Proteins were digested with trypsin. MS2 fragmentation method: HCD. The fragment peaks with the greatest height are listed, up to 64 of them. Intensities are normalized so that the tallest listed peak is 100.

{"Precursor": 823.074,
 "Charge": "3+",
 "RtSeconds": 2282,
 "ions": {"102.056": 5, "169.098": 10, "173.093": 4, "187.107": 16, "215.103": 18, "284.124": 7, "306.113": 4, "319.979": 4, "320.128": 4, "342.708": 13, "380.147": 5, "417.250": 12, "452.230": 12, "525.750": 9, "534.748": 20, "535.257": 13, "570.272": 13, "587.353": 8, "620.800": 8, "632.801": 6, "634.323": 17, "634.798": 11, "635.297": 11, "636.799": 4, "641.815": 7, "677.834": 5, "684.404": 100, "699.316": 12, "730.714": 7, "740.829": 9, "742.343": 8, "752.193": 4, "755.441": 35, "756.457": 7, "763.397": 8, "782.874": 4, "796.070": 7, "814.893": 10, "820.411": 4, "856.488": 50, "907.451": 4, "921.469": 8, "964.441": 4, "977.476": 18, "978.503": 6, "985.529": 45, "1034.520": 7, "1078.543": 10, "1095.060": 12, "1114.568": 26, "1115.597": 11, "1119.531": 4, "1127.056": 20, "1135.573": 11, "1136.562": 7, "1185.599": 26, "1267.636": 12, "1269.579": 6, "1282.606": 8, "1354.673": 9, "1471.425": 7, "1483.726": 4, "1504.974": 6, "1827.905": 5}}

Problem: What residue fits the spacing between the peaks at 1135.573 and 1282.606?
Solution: The gap equals 147.033 and corresponds to methionine (M) with oxidation, which has a residue mass of 147.035.

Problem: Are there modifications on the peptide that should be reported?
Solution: Yes, this peptide carries oxidation on M12.

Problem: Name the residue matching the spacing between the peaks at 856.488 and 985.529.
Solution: The interval measures 129.041 and matches glutamate (E), residue mass 129.043.

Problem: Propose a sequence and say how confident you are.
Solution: VDPAGRYFAGTM[Oxidation]AEETAPAVLER
Estimated confidence: near certain

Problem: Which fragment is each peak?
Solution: y3 at 417.250, y5 at 587.353, y6 at 684.404, y6++ at 342.708, y7 at 755.441, y8 at 856.488, y9 at 985.529, y10 at 1114.568, y11 at 1185.599, y20++ at 1078.543, y21++ at 1127.056, b2 at 215.103, b9 at 977.476, b10 at 1034.520, b11 at 1135.573, b12 at 1282.606, y21-CH4SO++ at 1095.060, b7-NH3 at 742.343, b12-H2O++ at 632.801, a2 at 187.107, int(PA) at 169.098, int(TA) at 173.093, int(DPA) at 284.124, int(GTM[Oxidation]) at 306.113, int(TM[Oxidation]A) at 320.128, immonium E at 102.056

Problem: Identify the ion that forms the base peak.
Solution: The signal at m/z 684.404 is annotated y6: the last 6 residues (PAVLER), charge 1+.

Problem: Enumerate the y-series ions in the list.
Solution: y3, y5, y6, y7, y8, y9, y10, y11, y20 and y21.

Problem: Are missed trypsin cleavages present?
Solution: Yes: after R6 (1 in all).

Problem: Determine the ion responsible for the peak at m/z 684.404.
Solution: The signal at m/z 684.404 corresponds to y6, namely the last 6 residues (PAVLER), charge 1+.